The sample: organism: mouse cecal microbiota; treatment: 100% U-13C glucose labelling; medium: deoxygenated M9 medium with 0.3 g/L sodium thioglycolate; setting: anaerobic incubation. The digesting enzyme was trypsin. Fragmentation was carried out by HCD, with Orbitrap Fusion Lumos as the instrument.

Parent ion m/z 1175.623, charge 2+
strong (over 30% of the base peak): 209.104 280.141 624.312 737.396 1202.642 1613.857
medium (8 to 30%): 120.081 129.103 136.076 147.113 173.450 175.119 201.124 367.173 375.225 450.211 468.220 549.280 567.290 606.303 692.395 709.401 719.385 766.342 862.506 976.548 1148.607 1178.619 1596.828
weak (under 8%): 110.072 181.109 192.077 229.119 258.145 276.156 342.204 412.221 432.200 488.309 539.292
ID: AHASTVGIPSNLPENGLGFLVEK [near certain, 99%]
Modifications: none
Matched intensity: 88%
Cleavages seen: 15 of 22
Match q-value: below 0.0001
Peak identities: 737.396 [b8], 624.312 [b7], 1613.857 [y15], 1202.642 [y11], 209.104 [b2], 280.141 [b3], 709.401 [a8], 549.280 [b6-H2O], 567.290 [b6], 719.385 [b8-H2O], 1148.607 [b12], 450.211 [b5-H2O], 129.103 [y1-H2O], 692.395 [y6], 606.303 [b7-H2O], 201.124 [int(TV)], 468.220 [b5], 862.506 [y8], 367.173 [b4], 1596.828 [y15-NH3], 976.548 [y9], 147.113 [y1], 120.081 [imm(F)], 375.225 [y3], 276.156 [y2], 488.309 [y4], 258.145 [y2-H2O], 229.119 [int(VE)], 110.072 [imm(H)], 181.109 [a2], 539.292 [a6], 342.204 [int(LVE)], 412.221 [int(IPSN)]